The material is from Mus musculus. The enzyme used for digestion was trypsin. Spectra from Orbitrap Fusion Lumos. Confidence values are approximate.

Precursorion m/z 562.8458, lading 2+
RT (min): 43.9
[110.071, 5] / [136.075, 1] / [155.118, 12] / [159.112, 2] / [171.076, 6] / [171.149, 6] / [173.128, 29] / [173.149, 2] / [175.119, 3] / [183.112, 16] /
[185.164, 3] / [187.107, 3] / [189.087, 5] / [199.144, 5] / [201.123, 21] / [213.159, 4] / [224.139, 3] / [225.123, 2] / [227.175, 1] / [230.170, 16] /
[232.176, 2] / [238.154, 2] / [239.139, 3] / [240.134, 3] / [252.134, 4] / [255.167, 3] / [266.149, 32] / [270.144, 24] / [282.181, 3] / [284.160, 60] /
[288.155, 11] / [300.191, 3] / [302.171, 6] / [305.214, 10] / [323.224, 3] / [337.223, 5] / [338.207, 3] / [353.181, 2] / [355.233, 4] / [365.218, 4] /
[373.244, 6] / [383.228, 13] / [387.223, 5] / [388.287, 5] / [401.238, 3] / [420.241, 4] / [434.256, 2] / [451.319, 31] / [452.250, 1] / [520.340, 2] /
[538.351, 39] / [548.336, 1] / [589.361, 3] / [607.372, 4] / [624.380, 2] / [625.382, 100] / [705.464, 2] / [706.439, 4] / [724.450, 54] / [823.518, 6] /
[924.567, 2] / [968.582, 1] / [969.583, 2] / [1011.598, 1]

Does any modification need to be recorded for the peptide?
Yes. On the peptide: a TMTpro tag on K8.

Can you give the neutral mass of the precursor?
It is 1123.677 Da, since (m/z − 1.00728) × 2 gives that value.

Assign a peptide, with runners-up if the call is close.
ISTVVSSK[TMTpro]
Certainty: 99%

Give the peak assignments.
* 451.319 = y1
* 538.351 = y2
* 625.382 = y3
* 724.450 = y4
* 823.518 = y5
* 924.567 = y6
* 1011.598 = y7
* 201.123 = b2
* 302.171 = b3
* 401.238 = b4
* 520.340 = y2-H2O
* 607.372 = y3-H2O
* 706.439 = y4-H2O
* 183.112 = b2-H2O
* 284.160 = b3-H2O
* 383.228 = b4-H2O
* 173.128 = a2
* 373.244 = a4
* 159.112 = internal VS-CO
* 171.076 = internal ST-H2O
* 171.149 = internal VV-CO
* 187.107 = internal VS
* 189.087 = internal ST
* 199.144 = internal VV
* 270.144 = internal STV-H2O
* 282.181 = internal TVV-H2O
* 288.155 = internal STV
* 300.191 = internal TVV
* 387.223 = internal STVV
* 305.214 = tag ion